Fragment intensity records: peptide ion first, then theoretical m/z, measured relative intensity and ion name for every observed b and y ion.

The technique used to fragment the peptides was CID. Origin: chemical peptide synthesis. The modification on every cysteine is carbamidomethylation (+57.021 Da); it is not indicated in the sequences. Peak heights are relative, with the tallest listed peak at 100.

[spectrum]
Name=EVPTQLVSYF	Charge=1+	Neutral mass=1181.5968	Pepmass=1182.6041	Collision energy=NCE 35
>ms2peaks
329.150:0.2 (y2)
416.182:0.5 (y3)
427.219:0.3 (b4)
515.250:0.6 (y4)
555.277:2.4 (b5)
628.334:2.2 (y5)
668.361:19.0 (b6)
756.393:2.7 (y6)
767.430:49.8 (b7)
854.462:26.3 (b8)
857.440:0.2 (y7)
954.493:100.0 (y8)
1017.525:81.0 (b9)
1053.562:0.3 (y9)

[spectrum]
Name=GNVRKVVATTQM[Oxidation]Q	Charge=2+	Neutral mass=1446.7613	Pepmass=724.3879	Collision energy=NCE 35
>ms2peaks
271.140:0.7 (b3)
294.112:29.5 (y2)
327.706:0.3 (b6++)
377.240:2.8 (b7++)
412.759:0.3 (b8++)
422.170:9.0 (y3)
427.241:8.2 (b4)
463.283:0.6 (b9++)
511.271:0.7 (y9++)
523.218:20.5 (y4)
555.336:13.9 (b5)
577.836:13.0 (b11++)
589.322:3.1 (y10++)
624.266:25.4 (y5)
638.856:6.6 (y11++)
651.353:36.8 (b12++)
654.405:49.7 (b6)
695.303:34.6 (y6)
753.473:100.0 (b7)
794.371:23.2 (y7)
824.510:69.4 (b8)
893.440:3.0 (y8)
925.558:38.1 (b9)
1021.535:5.6 (y9)
1026.605:18.4 (b10)
1154.664:37.4 (b11)
1177.636:1.2 (y10)
1276.704:0.2 (y11)
1301.699:2.9 (b12)

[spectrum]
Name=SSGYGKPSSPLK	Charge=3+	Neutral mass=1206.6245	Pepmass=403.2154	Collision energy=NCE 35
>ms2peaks
147.113:8.9 (y1)
175.071:19.8 (b2)
179.128:0.3 (y3++)
232.093:0.7 (b3)
260.197:0.1 (y2)
266.160:0.1 (y5++)
290.640:1.6 (b6++)
314.687:6.2 (y6++)
339.166:0.3 (b7++)
357.250:1.0 (y3)
378.734:1.1 (y7++)
382.682:0.4 (b8++)
395.156:3.5 (b4)
407.245:1.2 (y8++)
426.198:0.1 (b9++)
444.282:0.4 (y4)
452.178:0.4 (b5)
474.725:0.4 (b10++)
488.777:13.3 (y9++)
517.287:100.0 (y10++)
531.267:1.1 (b11++)
531.314:1.1 (y5)
560.803:14.4 (y11++)
580.273:1.6 (b6)
628.366:7.0 (y6)
677.325:0.1 (b7)
764.357:0.1 (b8)
813.483:0.1 (y8)
851.389:0.1 (b9)